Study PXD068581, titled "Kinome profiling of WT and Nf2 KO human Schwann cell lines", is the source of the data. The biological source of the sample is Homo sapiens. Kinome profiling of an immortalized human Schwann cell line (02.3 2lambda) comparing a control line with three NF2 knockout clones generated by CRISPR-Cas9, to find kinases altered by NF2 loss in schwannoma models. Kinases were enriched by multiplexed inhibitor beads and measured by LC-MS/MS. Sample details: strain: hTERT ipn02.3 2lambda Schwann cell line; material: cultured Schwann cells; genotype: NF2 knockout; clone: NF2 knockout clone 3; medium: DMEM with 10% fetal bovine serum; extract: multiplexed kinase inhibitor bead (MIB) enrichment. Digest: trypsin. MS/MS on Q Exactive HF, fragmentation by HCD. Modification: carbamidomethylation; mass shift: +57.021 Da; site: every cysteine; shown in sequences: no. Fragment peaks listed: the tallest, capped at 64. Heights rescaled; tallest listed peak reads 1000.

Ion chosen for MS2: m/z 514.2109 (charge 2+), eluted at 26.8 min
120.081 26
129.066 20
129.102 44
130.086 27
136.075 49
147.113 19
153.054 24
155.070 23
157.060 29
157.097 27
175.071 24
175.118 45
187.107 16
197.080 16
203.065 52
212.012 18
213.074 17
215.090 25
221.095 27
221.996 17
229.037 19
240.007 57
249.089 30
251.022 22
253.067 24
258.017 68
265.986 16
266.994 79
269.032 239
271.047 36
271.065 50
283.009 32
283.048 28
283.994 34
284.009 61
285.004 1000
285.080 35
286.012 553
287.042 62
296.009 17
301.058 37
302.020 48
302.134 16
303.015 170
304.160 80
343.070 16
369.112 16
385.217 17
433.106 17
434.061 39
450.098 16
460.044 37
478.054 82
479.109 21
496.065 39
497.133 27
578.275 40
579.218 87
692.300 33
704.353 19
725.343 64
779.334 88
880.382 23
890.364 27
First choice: M[Oxidation]TSICDER
Probability correct: 0.90
PTMs: oxidation on M1
Elemental formula: C38H66N12O17S2
Precursor error: -3.7 ppm
Explained intensity: 10%
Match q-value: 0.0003
Taxon: Homo sapiens
Observed mass: 1026.407 Da
Termini: one end was not made by the enzyme
Annotation:
- 175.118: y1
- 221.095: a2
- 249.089: b2
- 304.160: y2
- 579.218: y4
- 692.300: y5
- 779.334: y6
- 880.382: y7